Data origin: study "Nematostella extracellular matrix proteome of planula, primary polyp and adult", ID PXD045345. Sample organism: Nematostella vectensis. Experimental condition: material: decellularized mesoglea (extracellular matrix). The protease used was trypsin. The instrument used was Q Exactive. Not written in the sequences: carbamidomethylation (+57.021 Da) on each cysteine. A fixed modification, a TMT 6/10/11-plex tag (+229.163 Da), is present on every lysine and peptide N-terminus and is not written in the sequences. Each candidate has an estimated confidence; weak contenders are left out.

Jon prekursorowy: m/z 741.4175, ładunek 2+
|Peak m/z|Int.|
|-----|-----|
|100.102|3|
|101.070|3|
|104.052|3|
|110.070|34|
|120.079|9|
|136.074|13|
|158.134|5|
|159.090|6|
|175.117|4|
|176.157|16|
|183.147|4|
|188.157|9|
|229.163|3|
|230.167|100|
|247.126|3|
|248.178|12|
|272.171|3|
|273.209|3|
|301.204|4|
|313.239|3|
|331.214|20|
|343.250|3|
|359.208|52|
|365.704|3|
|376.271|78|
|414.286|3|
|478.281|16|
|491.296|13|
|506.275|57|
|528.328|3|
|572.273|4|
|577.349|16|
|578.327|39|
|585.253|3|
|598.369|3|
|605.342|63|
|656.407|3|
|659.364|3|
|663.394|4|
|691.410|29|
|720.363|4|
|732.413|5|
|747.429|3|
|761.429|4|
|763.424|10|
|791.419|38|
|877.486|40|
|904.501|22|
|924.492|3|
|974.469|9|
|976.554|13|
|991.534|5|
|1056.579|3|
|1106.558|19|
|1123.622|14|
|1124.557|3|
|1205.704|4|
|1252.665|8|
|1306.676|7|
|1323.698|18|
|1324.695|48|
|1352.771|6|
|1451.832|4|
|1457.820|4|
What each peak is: 120.079 = imm. F | 159.090 = imm. W | 230.167 = intact tag | 331.214 = a1 | 359.208 = b1 | 376.271 = y1 | 478.281 = a2 | 491.296 = y2 | 506.275 = b2 | 577.349 = a3 | 578.327 = y3 | 605.342 = b3 | 691.410 = y4 | 732.413 = p-H2O²⁺ | 763.424 = a4 | 791.419 = b4 | 877.486 = y5 | 904.501 = b5 | 976.554 = y6 | 991.534 = b6 | 1106.558 = b7 | 1123.622 = y7
Sequence: EFVWISDK [99%]
Mods: only the fixed ones | Formula: C65[13C]8H110N12[15N]2O18 | Theoretical neutral mass: 1480.8332 Da | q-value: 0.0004 | Source protein: Fibronectin type-III domain-containing protein (NEMVEDRAFT_v1g242265, A7S1W3) | Location: 1893-1900 | Order not fixed by the main ion series: none